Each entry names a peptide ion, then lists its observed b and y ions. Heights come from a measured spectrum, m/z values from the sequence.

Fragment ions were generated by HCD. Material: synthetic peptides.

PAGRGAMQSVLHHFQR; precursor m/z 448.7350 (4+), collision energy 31
[169.097,4] <b2>,
[175.119,16] <y1>,
[226.119,1] <b3>,
[255.643,1] <b6++>,
[294.156,47] <y4++>,
[303.178,7] <y2>,
[321.163,1] <b7++>,
[362.686,25] <y5++>,
[382.220,1] <b4>,
[385.192,8] <b8++>,
[419.228,9] <y6++>,
[428.708,14] <b9++>,
[439.241,3] <b5>,
[448.231,24] <b13+++>,
[450.246,42] <y3>,
[468.762,3] <y7++>,
[478.243,6] <b10++>,
[510.278,7] <b6>,
[512.278,15] <y8++>,
[541.948,24] <y14+++>,
[565.627,100] <y15+++>,
[576.307,3] <y9++>,
[587.305,55] <y4>,
[603.314,4] <b12++>,
[641.319,9] <b7>,
[641.827,1] <y10++>,
[705.857,3] <y12++>,
[724.364,32] <y5>,
[769.377,2] <b8>,
[837.448,12] <y6>,
[856.409,4] <b9>,
[955.478,6] <b10>,
[1068.562,10] <b11>

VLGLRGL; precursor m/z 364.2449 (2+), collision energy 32
[213.160,4] <b2>,
[345.224,2] <y3>,
[458.309,3] <y4>,
[515.330,100] <y5>,
[628.414,41] <y6>

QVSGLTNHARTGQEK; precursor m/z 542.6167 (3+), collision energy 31
[147.113,6] <y1>,
[228.134,7] <b2>,
[276.155,2] <y2>,
[395.214,2] <y7++>,
[461.235,4] <y4>,
[463.744,5] <y8++>,
[520.765,9] <y9++>,
[562.283,6] <y5>,
[571.289,40] <y10++>,
[627.831,11] <y11++>,
[656.342,26] <y12++>,
[699.858,100] <y13++>,
[700.362,62] <b7>,
[718.384,3] <y6>,
[740.369,3] <b14++>,
[749.392,5] <y14++>,
[789.421,4] <y7>,
[926.480,2] <y8>,
[1040.523,1] <y9>

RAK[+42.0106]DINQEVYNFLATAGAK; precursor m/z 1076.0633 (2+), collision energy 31
[147.113,18] <y1>,
[218.150,8] <y2>,
[275.171,48] <y3>,
[346.208,32] <y4>,
[447.256,47] <y5>,
[513.278,38] <b4>,
[518.293,39] <y6>,
[548.791,33] <b9++>,
[626.362,7] <b5>,
[630.323,20] <b10++>,
[631.377,9] <y7>,
[687.344,23] <b11++>,
[740.405,9] <b6>,
[760.878,100] <b12++>,
[817.420,10] <b13++>,
[868.464,11] <b7>,
[997.506,35] <b8>,
[1096.575,42] <b9>,
[1259.638,20] <b10>,
[1373.681,20] <b11>,
[1520.749,9] <b12>,
[1633.833,11] <b13>

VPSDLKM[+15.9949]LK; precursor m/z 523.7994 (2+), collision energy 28
[147.113,9] <y1>,
[197.128,6] <b2>,
[260.197,3] <y2>,
[399.187,1] <b4>,
[407.232,2] <y3>,
[425.739,4] <y7++>,
[474.265,100] <y8++>,
[535.327,2] <y4>,
[648.411,2] <y5>,
[763.438,4] <y6>,
[850.470,16] <y7>,
[900.486,2] <b8>,
[947.523,9] <y8>

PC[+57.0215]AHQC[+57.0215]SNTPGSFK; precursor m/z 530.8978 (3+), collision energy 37
[147.113,27] <y1>,
[233.597,6] <b4++>,
[258.091,19] <b2>,
[268.147,10] <y5++>,
[294.181,23] <y2>,
[297.626,18] <b5++>,
[329.128,19] <b3>,
[377.642,10] <b6++>,
[381.213,14] <y3>,
[421.158,4] <b7++>,
[438.235,12] <y4>,
[466.187,33] <b4>,
[478.179,11] <b8++>,
[528.703,4] <b9++>,
[535.287,100] <y5>,
[577.229,2] <b10++>,
[594.245,17] <b5>,
[605.740,1] <b11++>,
[631.783,8] <y11++>,
[636.335,18] <y6>,
[747.317,5] <y13++>,
[750.378,8] <y7>,
[754.276,5] <b6>,
[837.410,15] <y8>,
[841.308,5] <b7>,
[955.351,8] <b8>,
[997.441,12] <y9>,
[1056.399,5] <b9>,
[1125.499,4] <y10>

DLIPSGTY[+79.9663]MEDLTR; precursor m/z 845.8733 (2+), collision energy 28
[229.118,15] <b2>,
[342.202,2] <b3>,
[389.251,3] <y3>,
[504.278,2] <y4>,
[583.233,1] <y9++>,
[626.749,4] <y10++>,
[675.276,100] <y11++>,
[731.818,6] <y12++>,
[764.361,2] <y6>,
[1007.390,2] <y7>,
[1108.438,2] <y8>,
[1165.459,8] <y9>,
[1252.492,6] <y10>,
[1349.544,29] <y11>

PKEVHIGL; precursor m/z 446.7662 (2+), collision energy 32
[132.102,22] <y1>,
[189.123,37] <y2>,
[226.155,34] <b2>,
[296.166,84] <b5++>,
[302.207,16] <y3>,
[352.708,33] <b6++>,
[355.198,21] <b3>,
[381.219,21] <b7++>,
[398.240,15] <y7++>,
[439.266,56] <y4>,
[454.266,13] <b4>,
[538.335,16] <y5>,
[591.325,100] <b5>,
[667.377,45] <y6>,
[704.409,11] <b6>,
[761.430,3] <b7>,
[795.472,62] <y7>

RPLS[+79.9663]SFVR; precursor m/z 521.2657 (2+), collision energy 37
[175.119,100] <y1>,
[254.161,25] <b2>,
[274.187,10] <y2>,
[367.245,6] <b3>,
[421.256,4] <y3>,
[508.288,14] <y4>

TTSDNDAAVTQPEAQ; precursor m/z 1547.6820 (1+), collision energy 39
[147.076,41] <y1>,
[203.103,14] <b2>,
[218.114,58] <y2>,
[347.156,7] <y3>,
[405.162,11] <b4>,
[444.209,100] <y4>,
[519.205,5] <b5>,
[634.231,18] <b6>,
[705.269,13] <b7>,
[776.306,9] <b8>